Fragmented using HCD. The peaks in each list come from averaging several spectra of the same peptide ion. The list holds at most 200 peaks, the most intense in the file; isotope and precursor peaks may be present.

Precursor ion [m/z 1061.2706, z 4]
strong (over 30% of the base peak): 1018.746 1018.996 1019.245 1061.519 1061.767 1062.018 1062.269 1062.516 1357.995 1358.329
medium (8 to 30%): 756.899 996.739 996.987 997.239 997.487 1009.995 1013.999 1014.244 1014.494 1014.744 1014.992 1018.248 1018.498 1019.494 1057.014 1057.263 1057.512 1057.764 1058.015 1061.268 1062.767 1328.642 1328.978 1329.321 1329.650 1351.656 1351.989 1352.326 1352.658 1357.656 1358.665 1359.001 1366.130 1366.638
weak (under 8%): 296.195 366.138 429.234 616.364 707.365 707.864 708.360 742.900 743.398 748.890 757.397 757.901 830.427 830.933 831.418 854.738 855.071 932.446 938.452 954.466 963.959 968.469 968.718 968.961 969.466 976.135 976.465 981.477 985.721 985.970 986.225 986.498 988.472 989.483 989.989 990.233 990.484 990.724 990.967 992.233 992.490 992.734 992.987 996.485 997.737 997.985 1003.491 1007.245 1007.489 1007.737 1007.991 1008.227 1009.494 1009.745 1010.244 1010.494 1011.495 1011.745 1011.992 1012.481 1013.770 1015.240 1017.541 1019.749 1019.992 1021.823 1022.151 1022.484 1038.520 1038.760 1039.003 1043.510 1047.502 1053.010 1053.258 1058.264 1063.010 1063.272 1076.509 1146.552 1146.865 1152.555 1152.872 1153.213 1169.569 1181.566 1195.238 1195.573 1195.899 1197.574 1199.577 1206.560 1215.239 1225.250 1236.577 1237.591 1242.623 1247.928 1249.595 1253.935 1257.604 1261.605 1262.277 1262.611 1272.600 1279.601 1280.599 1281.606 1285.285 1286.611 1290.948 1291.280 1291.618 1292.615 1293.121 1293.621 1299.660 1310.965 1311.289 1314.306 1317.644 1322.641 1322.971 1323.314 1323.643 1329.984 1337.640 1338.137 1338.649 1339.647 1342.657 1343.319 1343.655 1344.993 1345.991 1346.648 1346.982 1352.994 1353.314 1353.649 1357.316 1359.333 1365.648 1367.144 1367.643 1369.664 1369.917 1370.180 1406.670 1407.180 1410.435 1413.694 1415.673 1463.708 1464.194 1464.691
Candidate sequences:
* LTVDKSRWQQGNVFSC(+57.02)SVMHEALHNHYTQKSLSLSPG	90%
PTMs: carbamidomethylation on C16
Formula: C184H285N55O57S2
Theoretical neutral mass: 4241.0535 Da
Share of listed intensity explained: 33%
Bonds covered: 14 of 36
Matched peaks: 1017.541 (y10) | 1317.644 (y12 +HY) | 1009.995 (y18^2+) | 1365.648 (y24^2+) | 1043.510 (y28^3+) | 1343.319 (y35^3+) | 1007.737 (y35^4+) | 429.234 (b4) | 1242.623 (b10) | 1299.660 (b11 +G) | 1413.694 (b12 +N) | 707.365 (b12^2+) | 756.899 (b13^2+ +V) | 830.427 (b14^2+ +F) | 1337.640 (b23^2+) | 1261.605 (b32^3+) | 1357.316 (b35^3+ +SLS) | 707.864 (y13-17^2+) | 932.446 (y17-18^2+) | 1406.670 (y25-17^2+) | 1463.708 (y26-17^2+) | 296.195 (b3-18) | 988.472 (b17-18^2+) | 1038.520 (b18-17^2+) | 1236.577 (b21-18^2+) | 1272.600 (b22-17^2+) | 1328.642 (b23-18^2+) | 1057.014 (prec-17^4+) | 1061.268 (prec^4+) | 708.360 (y13-17^2+ 13C) | 757.397 (b13^2+ 13C) | 757.901 (b13^2+ 13C2) | 830.933 (b14^2+ 13C) | 1007.991 (y35^4+ 13C) | 1008.227 (y35^4+ 13C2) | 1010.494 (y18^2+ 13C) | 1057.263 (prec-17^4+ 13C) | 1057.512 (prec-17^4+ 13C2) | 1057.764 (prec-17^4+ 13C3) | 1061.519 (prec^4+ 13C) | 1061.767 (prec^4+ 13C2) | 1062.018 (prec^4+ 13C3) | 1338.137 (b23^2+ 13C) | 1338.649 (b23^2+ 13C2) | 1343.655 (y35^3+ 13C) | 1366.130 (y24^2+ 13C) | 1366.638 (y24^2+ 13C2) | 1367.144 (y24^2+ 13C3) | 1407.180 (y25-17^2+ 13C) | 1464.194 (y26-17^2+ 13C) | 1464.691 (y26-17^2+ 13C2)